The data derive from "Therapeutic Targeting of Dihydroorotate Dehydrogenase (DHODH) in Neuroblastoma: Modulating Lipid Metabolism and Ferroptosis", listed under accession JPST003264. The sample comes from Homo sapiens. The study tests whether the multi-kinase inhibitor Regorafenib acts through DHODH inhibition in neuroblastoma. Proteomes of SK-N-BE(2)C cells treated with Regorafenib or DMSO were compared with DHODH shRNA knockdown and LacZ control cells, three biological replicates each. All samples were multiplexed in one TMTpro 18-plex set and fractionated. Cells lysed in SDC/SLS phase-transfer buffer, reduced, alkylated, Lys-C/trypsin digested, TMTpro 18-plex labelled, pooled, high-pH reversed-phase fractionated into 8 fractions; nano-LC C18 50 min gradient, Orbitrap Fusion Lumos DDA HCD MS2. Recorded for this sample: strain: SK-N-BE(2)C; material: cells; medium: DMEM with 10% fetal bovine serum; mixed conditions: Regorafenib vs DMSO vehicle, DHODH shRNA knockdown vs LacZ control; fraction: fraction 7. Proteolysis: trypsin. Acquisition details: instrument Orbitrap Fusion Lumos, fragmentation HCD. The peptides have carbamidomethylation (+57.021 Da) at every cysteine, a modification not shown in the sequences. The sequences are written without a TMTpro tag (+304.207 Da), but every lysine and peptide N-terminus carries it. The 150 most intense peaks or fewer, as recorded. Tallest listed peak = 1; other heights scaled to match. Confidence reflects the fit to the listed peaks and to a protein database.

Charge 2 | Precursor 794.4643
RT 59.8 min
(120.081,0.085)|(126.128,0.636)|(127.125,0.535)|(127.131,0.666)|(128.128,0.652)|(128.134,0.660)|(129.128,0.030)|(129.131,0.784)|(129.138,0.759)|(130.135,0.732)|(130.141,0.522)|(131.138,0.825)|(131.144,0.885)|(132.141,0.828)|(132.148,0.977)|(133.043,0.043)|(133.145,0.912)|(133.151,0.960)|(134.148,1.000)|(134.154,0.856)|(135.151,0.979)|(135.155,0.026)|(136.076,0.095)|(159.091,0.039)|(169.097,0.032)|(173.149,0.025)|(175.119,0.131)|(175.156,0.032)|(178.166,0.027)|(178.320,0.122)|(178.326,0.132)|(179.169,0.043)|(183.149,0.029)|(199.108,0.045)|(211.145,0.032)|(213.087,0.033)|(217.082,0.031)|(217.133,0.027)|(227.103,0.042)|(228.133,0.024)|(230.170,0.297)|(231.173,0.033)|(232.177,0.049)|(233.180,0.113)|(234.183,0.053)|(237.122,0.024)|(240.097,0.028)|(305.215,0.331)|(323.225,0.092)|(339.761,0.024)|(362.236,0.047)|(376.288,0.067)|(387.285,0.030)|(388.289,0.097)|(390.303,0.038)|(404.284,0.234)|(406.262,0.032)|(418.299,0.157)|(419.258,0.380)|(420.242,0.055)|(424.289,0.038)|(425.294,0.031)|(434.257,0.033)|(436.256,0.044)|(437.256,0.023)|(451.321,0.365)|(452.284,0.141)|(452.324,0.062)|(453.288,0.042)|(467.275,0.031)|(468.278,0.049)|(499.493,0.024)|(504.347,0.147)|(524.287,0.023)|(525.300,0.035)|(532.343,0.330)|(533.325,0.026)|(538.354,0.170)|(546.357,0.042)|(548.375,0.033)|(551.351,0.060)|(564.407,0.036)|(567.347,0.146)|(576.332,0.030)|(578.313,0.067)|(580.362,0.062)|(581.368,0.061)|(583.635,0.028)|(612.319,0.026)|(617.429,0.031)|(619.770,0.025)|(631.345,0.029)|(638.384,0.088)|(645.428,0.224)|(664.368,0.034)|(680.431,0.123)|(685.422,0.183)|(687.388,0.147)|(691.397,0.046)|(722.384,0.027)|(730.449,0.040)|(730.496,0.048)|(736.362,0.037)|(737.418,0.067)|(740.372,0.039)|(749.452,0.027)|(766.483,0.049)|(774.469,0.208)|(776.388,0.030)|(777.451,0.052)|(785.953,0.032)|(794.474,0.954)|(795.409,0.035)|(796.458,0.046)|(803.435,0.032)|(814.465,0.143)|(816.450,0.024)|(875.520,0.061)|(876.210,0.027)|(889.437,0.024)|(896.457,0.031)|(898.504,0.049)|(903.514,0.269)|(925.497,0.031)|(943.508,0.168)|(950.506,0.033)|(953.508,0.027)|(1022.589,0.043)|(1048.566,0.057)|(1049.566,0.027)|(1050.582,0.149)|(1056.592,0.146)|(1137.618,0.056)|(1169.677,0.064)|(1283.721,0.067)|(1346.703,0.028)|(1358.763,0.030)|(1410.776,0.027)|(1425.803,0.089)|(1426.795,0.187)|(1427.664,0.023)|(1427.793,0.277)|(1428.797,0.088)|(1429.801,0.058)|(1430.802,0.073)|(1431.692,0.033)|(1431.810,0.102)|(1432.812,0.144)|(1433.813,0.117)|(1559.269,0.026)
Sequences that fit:
1. NILEEFSK, probability 0.99
Formula: C60[13C]14H120N12[15N]4O21
Precursor mass error: -1.5 ppm
Matched intensity: 72%
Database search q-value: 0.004
Species: Homo sapiens
Order not fixed by the main ion series: none
Assignments: [(134.148, "tag reporter"), (135.151, "tag reporter"), (132.148, "tag reporter"), (133.151, "tag reporter"), (133.145, "tag reporter"), (131.144, "tag reporter"), (134.154, "tag reporter"), (132.141, "tag reporter"), (131.138, "tag reporter"), (129.131, "tag reporter"), (129.138, "tag reporter"), (130.135, "tag reporter"), (127.131, "tag reporter"), (128.134, "tag reporter"), (128.128, "tag reporter"), (126.128, "tag reporter"), (127.125, "tag reporter"), (130.141, "tag reporter"), (419.258, "b1+"), (451.321, "y1+"), (305.215, "tag ion"), (532.343, "b2+"), (903.514, "b5+"), (645.428, "b3+"), (774.469, "b4+"), (685.422, "y3+"), (538.354, "y2+"), (943.508, "y5+"), (1050.582, "b6+"), (504.347, "a2+"), (1056.592, "y6+"), (814.465, "y4+"), (120.081, "imm F"), (1169.677, "y7+"), (452.324, "y1+ isotope"), (875.520, "a5+"), (1137.618, "b7+"), (796.458, "y4-H2O+"), (1022.589, "a6+"), (785.953, "precursor-NH3++"), (925.497, "y5-H2O+"), (617.429, "a3+"), (129.128, "tag reporter"), (576.332, "y7-H2O++"), (135.155, "tag reporter")]